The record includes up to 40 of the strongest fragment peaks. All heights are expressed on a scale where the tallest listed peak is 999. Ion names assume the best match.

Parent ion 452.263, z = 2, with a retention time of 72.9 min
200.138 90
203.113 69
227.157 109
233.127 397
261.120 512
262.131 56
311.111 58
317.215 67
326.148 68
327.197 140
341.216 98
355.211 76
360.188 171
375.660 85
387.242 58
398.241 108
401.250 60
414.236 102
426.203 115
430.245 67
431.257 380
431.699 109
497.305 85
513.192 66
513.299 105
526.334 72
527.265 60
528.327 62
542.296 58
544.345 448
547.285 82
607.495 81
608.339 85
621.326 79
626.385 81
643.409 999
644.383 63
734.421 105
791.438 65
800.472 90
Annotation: 233.127 a(2) | 261.120 b(2) | 317.215 y(3) | 327.197 internal-VLN | 341.216 internal-LNL | 360.188 b(3) | 414.236 y(4)-17 | 431.257 y(4) | 544.345 y(5) | 626.385 y(6)-17 | 643.409 y(6)
Top candidate: [Delta:H(2)C(2)]-SFVLNLGK [leaning, 75%]

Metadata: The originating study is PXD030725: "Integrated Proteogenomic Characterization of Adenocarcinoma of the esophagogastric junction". The specimen is from Homo sapiens. Proteins were subjected to digestion with trypsin. MS instrument: autoflex.